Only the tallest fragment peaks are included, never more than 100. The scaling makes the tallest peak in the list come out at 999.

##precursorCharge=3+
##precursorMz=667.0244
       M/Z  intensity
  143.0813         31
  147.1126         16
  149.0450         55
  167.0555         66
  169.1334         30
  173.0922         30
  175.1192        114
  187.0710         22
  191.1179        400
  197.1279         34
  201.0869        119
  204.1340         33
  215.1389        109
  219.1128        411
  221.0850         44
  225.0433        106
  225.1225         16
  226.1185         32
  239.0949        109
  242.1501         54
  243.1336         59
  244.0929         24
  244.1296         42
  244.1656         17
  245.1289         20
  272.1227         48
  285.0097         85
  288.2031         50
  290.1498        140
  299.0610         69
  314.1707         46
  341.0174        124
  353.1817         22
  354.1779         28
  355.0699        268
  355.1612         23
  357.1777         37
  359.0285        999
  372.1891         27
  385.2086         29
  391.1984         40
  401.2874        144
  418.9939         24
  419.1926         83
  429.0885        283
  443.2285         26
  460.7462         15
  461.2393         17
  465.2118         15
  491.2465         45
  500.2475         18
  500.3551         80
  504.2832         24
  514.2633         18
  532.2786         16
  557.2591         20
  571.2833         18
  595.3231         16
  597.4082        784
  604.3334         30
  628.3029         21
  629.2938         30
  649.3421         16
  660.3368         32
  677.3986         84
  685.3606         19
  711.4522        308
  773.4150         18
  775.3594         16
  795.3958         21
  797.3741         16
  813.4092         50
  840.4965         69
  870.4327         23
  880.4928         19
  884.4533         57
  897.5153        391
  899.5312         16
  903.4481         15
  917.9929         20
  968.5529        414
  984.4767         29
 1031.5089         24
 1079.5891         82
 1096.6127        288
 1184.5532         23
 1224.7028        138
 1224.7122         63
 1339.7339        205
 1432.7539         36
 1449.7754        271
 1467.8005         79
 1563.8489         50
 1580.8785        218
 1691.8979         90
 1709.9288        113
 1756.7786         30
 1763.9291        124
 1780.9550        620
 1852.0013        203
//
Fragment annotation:
* 175.1192 = y1
* 288.2031 = y2
* 401.2874 = y3
* 500.3551 = y4
* 597.4082 = y5
* 711.4522 = y6
* 840.4965 = y7
* 897.5153 = y8
* 968.5529 = y9
* 1096.6127 = y10
* 1224.7028 = y11
* 1339.7339 = y12
* 1467.8005 = y13
* 1580.8785 = y14
* 1709.9288 = y15
* 1780.9550 = y16
* 1852.0013 = y17
* 219.1128 = b2
* 290.1498 = b3
* 419.1926 = b4
* 532.2786 = b5
* 660.3368 = b6
* 775.3594 = b7
* 1031.5089 = b9
* 880.4928 = y8-NH3
* 1079.5891 = y10-NH3
* 1449.7754 = y13-H2O
* 1563.8489 = y14-NH3
* 1691.8979 = y15-H2O
* 1763.9291 = y16-NH3
* 917.9929 = y17-NH3(2+)
* 514.2633 = b5-H2O
* 443.2285 = b8-H2O(2+)
* 571.2833 = b11-H2O(2+)
* 191.1179 = a2
* 391.1984 = a4
* 504.2832 = a5
* 143.0813 = internal-AA
* 169.1334 = internal-PV-CO
* 173.0922 = internal-AE-CO
* 187.0710 = internal-GE
* 197.1279 = internal-PV
* 201.0869 = internal-AE
* 215.1389 = internal-EL-CO
* 225.1225 = internal-EL-H2O
* 242.1501 = internal-LQ
* 243.1336 = internal-EL
* 244.0929 = internal-QD
* 244.1296 = internal-DK
* 272.1227 = internal-AAE
* 314.1707 = internal-AEL
* 357.1777 = internal-LQD
* 372.1891 = internal-QDK
* 385.2086 = internal-AAEL
* 500.2475 = internal-QDKQ
Proposed peptides: {"FAAELQDKQAGENPVLIR": "99%"}
Mods: none
Formula: C88H143N25O28
Calculated monoisotopic mass: 1998.0534 Da
Precursor mass error: -1.0 ppm
Share of listed intensity explained: 69%
Cleavages seen: 17 of 17
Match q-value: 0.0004
Order not shown by the fragments: none

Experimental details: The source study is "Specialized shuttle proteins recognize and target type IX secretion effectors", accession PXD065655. This one is from Flavobacterium johnsoniae. Conditions of this sample: strain: CJ1827 (streptomycin-resistant derivative of ATCC 17061); material: cell lysate; medium: Casitone Yeast Extract (CYE); extract: anti-GFP co-immunoprecipitation after DSSO cross-linking. Proteolysis was carried out with trypsin. The spectra were recorded on Q Exactive Plus. Where isotope peaks gave a fragment's charge, it was converted to its singly charged m/z.